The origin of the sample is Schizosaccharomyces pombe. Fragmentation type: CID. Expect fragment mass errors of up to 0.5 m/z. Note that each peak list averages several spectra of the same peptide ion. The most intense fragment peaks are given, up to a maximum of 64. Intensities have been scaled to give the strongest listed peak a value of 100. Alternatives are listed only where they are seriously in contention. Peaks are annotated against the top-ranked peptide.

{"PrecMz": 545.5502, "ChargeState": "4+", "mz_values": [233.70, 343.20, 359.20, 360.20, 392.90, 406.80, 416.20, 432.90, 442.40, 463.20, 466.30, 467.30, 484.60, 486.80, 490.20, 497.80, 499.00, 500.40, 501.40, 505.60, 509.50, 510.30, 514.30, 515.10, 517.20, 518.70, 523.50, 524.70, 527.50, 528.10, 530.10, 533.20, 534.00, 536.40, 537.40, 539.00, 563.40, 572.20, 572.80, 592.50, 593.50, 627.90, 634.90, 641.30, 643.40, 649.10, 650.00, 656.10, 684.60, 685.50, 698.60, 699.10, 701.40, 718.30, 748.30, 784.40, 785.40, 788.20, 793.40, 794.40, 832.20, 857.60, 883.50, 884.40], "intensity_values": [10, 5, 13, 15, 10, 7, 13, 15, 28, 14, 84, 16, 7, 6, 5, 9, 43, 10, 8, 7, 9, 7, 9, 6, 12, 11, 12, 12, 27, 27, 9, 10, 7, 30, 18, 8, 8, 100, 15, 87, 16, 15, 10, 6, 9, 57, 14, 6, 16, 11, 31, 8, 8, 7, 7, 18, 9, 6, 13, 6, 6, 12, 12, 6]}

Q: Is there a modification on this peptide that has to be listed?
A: Yes, record oxidation on M13.

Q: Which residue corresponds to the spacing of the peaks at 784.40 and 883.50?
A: The step is 99.10; valine (V) has residue mass 99.07 and matches it.

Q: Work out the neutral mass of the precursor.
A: The expression (m/z − 1.00728) × 4 evaluates to 2178.172 Da.

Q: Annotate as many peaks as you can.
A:
233.70,y4++
343.20,b6++
392.90,b7++
406.80,y7++
442.40,b8++
466.30,y4
467.30,y4 isotope
499.00,b9++
528.10,y9++
563.40,b10++
572.20,b5 or b15+++
592.50,y10++
627.90,b11++
649.10,y11++
684.60,b12++ or y18+++
698.60,y12++
784.40,b7
785.40,b7 isotope
793.40,b14++
857.60,b15++
883.50,b8
884.40,b8 isotope

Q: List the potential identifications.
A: KQDEAIVVLEELM(ox)AKPPPR, probability 99%

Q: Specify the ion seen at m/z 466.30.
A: At m/z 466.30: y4, corresponding to the last 4 residues (PPPR), charge 1+.

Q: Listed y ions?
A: y4, y7, y9, y10, y11 and y12.

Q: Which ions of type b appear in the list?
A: b6, b7, b8, b9, b10, b11, b14 and b15.

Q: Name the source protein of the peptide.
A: Inclusion body clearance protein IML2 (SPBC83.16c, O94699), residues 289 to 307.